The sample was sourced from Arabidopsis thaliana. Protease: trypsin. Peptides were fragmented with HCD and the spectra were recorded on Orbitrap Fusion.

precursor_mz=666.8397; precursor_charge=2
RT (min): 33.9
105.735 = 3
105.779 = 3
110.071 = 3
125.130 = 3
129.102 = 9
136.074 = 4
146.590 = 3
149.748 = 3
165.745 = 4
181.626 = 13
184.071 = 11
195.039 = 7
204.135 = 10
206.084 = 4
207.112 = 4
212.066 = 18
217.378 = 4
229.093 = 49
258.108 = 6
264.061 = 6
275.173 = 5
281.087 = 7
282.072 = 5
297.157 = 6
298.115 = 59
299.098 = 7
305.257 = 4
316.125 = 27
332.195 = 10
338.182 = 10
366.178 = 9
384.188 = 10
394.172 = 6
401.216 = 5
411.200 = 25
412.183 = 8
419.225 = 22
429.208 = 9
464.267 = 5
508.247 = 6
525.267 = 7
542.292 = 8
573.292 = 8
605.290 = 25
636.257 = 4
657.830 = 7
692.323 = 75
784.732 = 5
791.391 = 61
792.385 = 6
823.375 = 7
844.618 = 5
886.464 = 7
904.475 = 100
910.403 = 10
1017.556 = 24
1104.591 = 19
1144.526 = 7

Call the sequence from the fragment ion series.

Neutral precursor mass: 1331.665 Da, from m/z 666.8397 at charge 2+.

y series, C-terminal residue first, counted from water plus a proton (19.018):
y2 204.135: +185.117 = maybe G + K; order not shown
y3 275.173: +71.038 = A
y4 332.195: +57.022 = G
y5 419.225: +87.030 = S
y(n) 605.290: +186.065 = maybe W, or A + D, or E + G; order not shown
y(n) 692.323: +87.033 = S
y(n) 791.391: +99.068 = V
y(n) 904.475: +113.084 = L/I
y(n) 1017.556: +113.081 = L/I
y(n) 1104.591: +87.035 = S
Between the last y ion and the whole peptide (MH+): 228.08 = maybe M + P, or N + N; order not shown

We read the b series from the N-terminus, starting from a proton (1.007):
b2 229.093: +228.086 = maybe M + P, or N + N; order not shown
b3 316.125: +87.032 = S
b4 429.208: +113.083 = L/I
b5 542.292: +113.084 = L/I

Putting the steps together: [gap 228.086]SLLVS[gap 186.065]SGA[gap 185.117]. This is not a full sequence. L stands for leucine or isoleucine, which have the same mass.

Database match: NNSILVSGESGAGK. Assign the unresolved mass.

228.086 Da is NN, whose residues add up to 228.086.
186.065 Da is GE, whose residues add up to 186.064.
185.117 Da is GK, whose residues add up to 185.116.
Calculated mass 1331.668 Da; observed 1331.665 Da.

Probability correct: 99%
Labelled peaks: 129.102 y1-H2O | 204.135 y2 | 212.066 b2-NH3 | 229.093 b2 | 275.173 y3 | 298.115 b3-H2O | 299.098 b3-NH3 | 316.125 b3 | 332.195 y4 | 401.216 y5-H2O | 411.200 b4-H2O | 412.183 b4-NH3 | 419.225 y5 | 429.208 b4 | 525.267 b5-NH3 | 542.292 b5 | 605.290 y7 | 692.323 y8 | 791.391 y9 | 886.464 y10-H2O | 904.475 y10 | 1017.556 y11 | 1104.591 y12